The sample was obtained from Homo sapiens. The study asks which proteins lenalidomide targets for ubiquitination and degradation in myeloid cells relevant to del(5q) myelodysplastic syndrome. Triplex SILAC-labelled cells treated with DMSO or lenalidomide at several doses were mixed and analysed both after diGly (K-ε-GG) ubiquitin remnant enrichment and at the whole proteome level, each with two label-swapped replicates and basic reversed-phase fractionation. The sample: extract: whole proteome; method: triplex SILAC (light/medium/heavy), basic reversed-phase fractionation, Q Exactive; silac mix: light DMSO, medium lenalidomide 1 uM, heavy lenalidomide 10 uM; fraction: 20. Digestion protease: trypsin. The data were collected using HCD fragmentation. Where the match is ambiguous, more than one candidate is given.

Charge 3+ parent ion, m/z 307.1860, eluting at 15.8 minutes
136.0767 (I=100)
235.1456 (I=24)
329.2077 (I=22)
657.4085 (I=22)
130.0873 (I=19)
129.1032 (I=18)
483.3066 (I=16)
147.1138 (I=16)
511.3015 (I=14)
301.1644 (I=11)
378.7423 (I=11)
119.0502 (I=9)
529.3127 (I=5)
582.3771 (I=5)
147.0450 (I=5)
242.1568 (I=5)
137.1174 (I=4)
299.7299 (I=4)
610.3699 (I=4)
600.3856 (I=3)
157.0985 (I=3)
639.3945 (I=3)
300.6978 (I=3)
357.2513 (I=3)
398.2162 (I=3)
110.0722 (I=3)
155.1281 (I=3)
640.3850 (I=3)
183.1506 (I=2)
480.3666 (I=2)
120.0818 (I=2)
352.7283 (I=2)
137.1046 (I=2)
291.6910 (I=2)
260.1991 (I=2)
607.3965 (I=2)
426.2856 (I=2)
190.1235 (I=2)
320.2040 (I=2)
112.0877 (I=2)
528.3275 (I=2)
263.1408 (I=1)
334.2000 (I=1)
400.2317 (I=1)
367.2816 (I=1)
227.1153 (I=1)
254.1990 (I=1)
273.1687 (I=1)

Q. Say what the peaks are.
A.
147.1138	y1 +K
260.1991	y2 +I
357.2513	y3 +P
600.3856	y5 +SR
300.6978	y5++
657.4085	y6 +G
329.2077	y6++
378.7423	y7++ +V
263.1408	b2 +YV
129.1032	y1-H2O
130.0873	y1-NH3
582.3771	y5-H2O
291.6910	y5-H2O++
639.3945	y6-H2O
640.3850	y6-NH3
320.2040	y6-H2O++
235.1456	a2
157.0985	internal-VG
301.1644	internal-GSR
398.2162	internal-GSRP
400.2317	internal-VGSR
112.0877	Imm-R-NH3
136.0767	Imm-Y

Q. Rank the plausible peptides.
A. YVGSRPIK - high, 99%

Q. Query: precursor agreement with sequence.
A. The calculated m/z equals 307.1835; accordingly, the error equals +8.1 ppm.

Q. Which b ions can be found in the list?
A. b2.

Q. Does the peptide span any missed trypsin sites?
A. There are none.

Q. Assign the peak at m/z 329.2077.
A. m/z 329.2077 corresponds to y6++, i.e. the last 6 residues (GSRPIK), charge 2+.